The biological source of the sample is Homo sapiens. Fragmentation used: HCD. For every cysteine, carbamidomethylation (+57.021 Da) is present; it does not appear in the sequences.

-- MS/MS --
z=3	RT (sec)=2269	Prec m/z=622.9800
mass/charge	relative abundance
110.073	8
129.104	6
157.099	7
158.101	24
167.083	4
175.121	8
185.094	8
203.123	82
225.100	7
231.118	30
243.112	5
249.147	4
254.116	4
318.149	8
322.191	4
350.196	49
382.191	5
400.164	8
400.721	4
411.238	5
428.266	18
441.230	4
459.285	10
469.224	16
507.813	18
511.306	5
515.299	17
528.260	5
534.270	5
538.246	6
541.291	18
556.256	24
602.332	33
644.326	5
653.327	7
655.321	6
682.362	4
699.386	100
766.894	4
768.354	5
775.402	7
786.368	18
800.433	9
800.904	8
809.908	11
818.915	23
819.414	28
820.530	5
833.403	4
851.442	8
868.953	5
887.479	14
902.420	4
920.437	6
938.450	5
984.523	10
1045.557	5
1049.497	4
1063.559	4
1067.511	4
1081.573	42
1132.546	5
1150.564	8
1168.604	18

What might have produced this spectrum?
{"MVSPFHSPPSTPSSPGVR": "very strong"}

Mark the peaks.
y(1) 175.121
y(4) 428.266
y(5) 515.299
y(6) 602.332
y(7) 699.386
y(7)(2+) 350.196
y(8) 800.433
y(8)(2+) 400.721
y(10) 984.523
y(11) 1081.573
y(11)(2+) 541.291
y(12) 1168.604
y(15)(2+) 775.402
y(16)(2+) 818.915
b(2) 231.118
b(3) 318.149
b(7) 786.368
b(10) 1067.511
y(4)-NH3 411.238
y(5)-H2O(2+) 249.147
y(7)-NH3 682.362
y(11)-H2O 1063.559
y(13)-H2O(2+) 644.326
y(16)-H2O(2+) 809.908
b(7)-H2O 768.354
b(10)-H2O 1049.497
a(2) 203.123
int. GV-CO 129.104
int. GV 157.099
int. SP-H2O 167.083
int. SP 185.094
int. HS 225.100
int. PFH 382.191
int. SPFH 469.224
imm H 110.073
y(16)(2+)+i 819.414

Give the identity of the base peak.
m/z 699.386, ion y(7), the last 7 residues (PSSPGVR), charge 1+.

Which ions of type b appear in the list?
b2, b3, b7 and b10.